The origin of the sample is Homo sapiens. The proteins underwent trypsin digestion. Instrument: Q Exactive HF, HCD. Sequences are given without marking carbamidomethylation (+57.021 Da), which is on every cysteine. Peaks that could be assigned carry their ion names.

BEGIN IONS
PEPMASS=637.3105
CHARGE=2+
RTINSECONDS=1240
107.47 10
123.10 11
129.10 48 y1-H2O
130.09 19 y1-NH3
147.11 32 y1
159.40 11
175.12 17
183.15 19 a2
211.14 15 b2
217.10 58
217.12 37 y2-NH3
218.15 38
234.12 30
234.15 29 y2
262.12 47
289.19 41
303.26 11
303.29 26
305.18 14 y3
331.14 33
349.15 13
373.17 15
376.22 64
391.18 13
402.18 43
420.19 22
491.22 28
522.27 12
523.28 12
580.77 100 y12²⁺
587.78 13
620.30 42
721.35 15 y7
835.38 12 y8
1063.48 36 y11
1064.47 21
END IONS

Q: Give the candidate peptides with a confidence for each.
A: LPGGNNSNNTASK
ID confidence: near certain
Not ruled out: -

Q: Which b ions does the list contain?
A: b2.